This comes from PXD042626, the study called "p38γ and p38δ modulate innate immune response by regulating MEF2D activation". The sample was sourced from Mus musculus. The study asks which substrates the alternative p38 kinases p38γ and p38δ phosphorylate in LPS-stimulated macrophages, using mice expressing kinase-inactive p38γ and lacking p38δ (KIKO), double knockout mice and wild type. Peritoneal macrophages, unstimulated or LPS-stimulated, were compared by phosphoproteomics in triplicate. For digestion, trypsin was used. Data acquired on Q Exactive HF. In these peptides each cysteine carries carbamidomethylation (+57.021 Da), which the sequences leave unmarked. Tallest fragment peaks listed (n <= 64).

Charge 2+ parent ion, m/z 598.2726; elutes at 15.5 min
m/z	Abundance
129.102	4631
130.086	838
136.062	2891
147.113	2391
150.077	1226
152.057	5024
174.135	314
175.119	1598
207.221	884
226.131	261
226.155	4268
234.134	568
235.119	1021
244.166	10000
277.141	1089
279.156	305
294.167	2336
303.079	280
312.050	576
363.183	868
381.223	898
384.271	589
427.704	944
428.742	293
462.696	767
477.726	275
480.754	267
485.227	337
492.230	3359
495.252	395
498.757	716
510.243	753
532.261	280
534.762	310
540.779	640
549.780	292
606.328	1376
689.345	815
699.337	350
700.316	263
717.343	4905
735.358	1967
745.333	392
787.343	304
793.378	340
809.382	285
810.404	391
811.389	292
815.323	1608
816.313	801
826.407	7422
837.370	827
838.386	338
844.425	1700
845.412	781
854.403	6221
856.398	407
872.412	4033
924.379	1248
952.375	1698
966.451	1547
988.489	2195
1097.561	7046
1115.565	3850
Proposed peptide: HRS(ph)EPQHPK (prob. 99%)
Modified residues: phosphorylation on S3
Chemical formula: C47H75N18O17P
Calculated mass: 1194.5295 Da
Mass error: +0.9 ppm
Share of listed intensity explained: 46%
Bond coverage: 5 of 8
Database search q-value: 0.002
Taxon: Mus musculus
Fragment matches: y1 at 147.113, y2 at 244.166, y3 at 381.223, y5 at 606.328, b2 at 294.167, b6 at 815.323, b7 at 952.375, y1-H2O at 129.102, y1-NH3 at 130.086, y2-H2O at 226.155, y8-H3PO4^2 at 480.754, b2-NH3 at 277.141, b3-H3PO4 at 363.183, b4-H3PO4 at 492.230, b6-H3PO4 at 717.343, b7-H3PO4 at 854.403, b7-H3PO4^2 at 427.704, a7 at 924.379